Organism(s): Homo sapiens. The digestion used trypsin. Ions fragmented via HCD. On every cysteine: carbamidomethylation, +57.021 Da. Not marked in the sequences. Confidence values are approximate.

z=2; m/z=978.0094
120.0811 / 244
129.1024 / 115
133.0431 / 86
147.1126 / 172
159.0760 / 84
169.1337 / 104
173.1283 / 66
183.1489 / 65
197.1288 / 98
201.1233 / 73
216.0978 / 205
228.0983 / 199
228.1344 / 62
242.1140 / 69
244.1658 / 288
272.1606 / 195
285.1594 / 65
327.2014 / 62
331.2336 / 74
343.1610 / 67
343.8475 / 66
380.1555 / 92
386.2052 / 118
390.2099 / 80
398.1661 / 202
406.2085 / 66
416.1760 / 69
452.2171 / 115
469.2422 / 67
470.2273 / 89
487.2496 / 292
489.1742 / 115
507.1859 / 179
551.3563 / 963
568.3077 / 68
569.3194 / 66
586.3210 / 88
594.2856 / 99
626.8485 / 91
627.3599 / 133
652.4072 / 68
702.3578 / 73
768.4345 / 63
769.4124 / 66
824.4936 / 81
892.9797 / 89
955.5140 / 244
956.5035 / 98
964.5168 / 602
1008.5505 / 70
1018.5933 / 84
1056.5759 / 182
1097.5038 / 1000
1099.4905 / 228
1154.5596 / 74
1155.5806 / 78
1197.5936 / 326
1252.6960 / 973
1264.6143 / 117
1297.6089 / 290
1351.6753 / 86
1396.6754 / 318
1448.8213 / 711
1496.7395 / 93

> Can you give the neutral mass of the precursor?
Mass (neutral) 1954.004 Da, computed as (m/z − 1.00728) × 2.

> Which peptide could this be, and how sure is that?
1. ASSCTPVPVTMTATPPLPK - 99%

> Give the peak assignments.
147.1126	y1
244.1658	y2
551.3563	y5
652.4072	y6
824.4936	y8
955.5140	y9
1056.5759	y10
1252.6960	y12
626.8485	y12²⁺
1448.8213	y14
159.0760	b2
507.1859	b5
129.1024	y1-H2O
569.3194	y11-H2O²⁺
228.0983	b3-H2O
489.1742	b5-H2O
133.0431	imm C(cam)

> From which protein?
Regulation of nuclear pre-mRNA domain-containing protein 2 (RPRD2, Q5VT52), residues 413 to 431.

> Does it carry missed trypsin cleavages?
No, none.

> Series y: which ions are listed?
y1, y2, y5, y6, y8, y9, y10, y12 and y14.

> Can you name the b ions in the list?
b2 and b5.